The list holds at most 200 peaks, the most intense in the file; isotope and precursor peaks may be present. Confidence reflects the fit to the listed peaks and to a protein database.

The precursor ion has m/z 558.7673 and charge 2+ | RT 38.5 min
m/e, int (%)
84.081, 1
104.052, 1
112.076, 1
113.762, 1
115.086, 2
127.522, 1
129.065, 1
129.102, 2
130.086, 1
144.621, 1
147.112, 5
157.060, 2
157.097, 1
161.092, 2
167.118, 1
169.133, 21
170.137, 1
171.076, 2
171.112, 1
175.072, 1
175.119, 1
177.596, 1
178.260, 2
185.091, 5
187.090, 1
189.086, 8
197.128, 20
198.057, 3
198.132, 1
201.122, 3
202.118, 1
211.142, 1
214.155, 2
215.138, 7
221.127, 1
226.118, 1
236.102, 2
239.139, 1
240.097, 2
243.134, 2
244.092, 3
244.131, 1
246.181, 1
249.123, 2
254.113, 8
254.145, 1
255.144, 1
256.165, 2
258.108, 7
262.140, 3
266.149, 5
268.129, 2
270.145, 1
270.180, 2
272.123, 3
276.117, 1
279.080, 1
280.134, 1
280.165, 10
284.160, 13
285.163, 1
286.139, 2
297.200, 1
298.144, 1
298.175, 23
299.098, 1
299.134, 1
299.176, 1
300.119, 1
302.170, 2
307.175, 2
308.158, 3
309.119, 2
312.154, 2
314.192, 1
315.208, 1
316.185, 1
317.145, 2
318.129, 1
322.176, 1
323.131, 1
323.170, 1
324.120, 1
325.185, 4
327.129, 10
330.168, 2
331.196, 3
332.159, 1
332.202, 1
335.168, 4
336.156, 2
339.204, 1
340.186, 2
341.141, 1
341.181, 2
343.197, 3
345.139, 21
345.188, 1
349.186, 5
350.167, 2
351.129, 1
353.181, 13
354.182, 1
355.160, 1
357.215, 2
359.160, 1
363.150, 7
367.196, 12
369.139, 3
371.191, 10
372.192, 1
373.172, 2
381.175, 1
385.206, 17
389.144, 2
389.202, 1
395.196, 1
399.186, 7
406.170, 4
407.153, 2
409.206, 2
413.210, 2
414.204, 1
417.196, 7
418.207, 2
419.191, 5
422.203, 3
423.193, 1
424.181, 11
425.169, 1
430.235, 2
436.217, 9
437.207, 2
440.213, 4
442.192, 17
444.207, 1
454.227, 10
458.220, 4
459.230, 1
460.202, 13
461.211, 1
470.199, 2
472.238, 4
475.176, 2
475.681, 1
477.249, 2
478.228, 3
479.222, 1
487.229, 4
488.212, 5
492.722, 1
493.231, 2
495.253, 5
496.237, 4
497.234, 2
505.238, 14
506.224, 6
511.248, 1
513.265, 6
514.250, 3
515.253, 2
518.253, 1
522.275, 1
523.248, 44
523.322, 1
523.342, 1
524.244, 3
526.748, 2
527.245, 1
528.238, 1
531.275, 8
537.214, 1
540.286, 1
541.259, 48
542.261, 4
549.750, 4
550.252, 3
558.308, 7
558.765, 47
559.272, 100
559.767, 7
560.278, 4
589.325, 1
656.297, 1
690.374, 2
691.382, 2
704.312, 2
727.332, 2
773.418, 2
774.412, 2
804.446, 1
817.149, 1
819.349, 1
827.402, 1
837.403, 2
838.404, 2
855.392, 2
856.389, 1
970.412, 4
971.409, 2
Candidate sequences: not identified
Measured neutral mass: 1115.520 Da

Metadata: Conditions of this sample: organism: Saccharomyces cerevisiae. Enzymatic digestion was performed using trypsin. The experiment used HCD for fragmentation.